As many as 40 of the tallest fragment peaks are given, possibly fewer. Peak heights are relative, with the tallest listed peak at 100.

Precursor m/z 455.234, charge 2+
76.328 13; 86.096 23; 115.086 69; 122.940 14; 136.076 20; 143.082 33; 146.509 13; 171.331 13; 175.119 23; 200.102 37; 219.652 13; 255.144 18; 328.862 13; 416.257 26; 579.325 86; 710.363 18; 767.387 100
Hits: {"AAGMYAGLR": "almost certain, 99%"}
Modified residues: none; Share of listed intensity explained: 82%; Backbone bonds with an ion: 5 of 8; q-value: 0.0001; Observed mass: 908.453 Da; Order taken from the database: A6-L8
Annotated peaks:
767.39: y7
579.33: y5
115.09: a2
200.10: b3
143.08: b2
416.26: y4
175.12: y1
86.10: immonium L/I
136.08: immonium Y
710.36: y6

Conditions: Material from Arabidopsis thaliana was analysed. Experimental condition: material: seedlings; time: 1 week old; genotype: wild type; treatment: GFP-Trap pull-down; extract: GFP-Trap immunoprecipitate, on-bead digest. The peptides result from digestion with trypsin. Instrument: Orbitrap Eclipse; fragmentation: HCD.